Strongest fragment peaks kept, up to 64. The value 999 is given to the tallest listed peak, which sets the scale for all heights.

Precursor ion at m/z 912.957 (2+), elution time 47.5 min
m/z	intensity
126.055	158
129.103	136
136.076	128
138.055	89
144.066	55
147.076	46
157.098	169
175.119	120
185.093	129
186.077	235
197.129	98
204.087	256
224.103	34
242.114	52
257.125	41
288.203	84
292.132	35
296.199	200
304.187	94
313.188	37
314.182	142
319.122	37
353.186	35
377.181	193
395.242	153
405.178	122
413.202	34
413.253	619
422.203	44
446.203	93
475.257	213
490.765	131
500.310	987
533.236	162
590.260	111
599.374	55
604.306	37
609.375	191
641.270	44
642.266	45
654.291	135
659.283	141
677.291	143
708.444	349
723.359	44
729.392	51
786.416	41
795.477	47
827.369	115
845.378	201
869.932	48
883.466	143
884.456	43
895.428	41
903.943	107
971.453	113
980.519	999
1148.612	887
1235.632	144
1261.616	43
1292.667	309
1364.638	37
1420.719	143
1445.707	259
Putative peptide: SPGYQGSPAPPGPSQEIR
Estimated confidence: secure, 99%
Mods: none | Theoretical neutral mass: 1823.8802 Da | Explained intensity: 49% | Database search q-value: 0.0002 | From protein: LIM domain-binding protein 3 (ldb3, I2G9D3)
Ions assigned: 136.076 (Imm-Y); 157.098 (a2); 175.119 (y1); 185.093 (b2); 224.103 (b3-H2O); 242.114 (b3); 288.203 (y2); 292.132 (YQ internal); 377.181 (a4); 405.178 (b4); 446.203 (PGYQ internal); 490.765 (y9²⁺); 533.236 (b5); 590.260 (b6); 659.283 (b7-H2O); 677.291 (b7); 729.392 (y6); 786.416 (y7); 827.369 (b9-H2O); 845.378 (b9); 883.466 (y8); 903.943 (p-H2O²⁺); 980.519 (y9); 1148.612 (y11); 1235.632 (y12); 1292.667 (y13); 1420.719 (y14)

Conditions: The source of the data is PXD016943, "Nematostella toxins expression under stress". Organism: Nematostella vectensis. The study asks how abiotic stress affects venom (toxin) production in the sea anemone Nematostella vectensis from populations along a latitudinal cline. For proteomics, female polyps from a Massachusetts and a North Carolina population were exposed to a combined stress (heat, salinity, UV) or kept at control conditions, and their proteomes were compared by label-free quantification, with control and stress samples run in pairs and technical triplicates. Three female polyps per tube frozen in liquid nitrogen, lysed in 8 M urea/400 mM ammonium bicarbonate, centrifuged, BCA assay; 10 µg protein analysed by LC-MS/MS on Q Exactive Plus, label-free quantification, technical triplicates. Sample conditions: material: whole polyps (3 females pooled); strain: North Carolina population; treatment: control (20 °C, normal conditions). enzyme=trypsin. Fragmentation by HCD.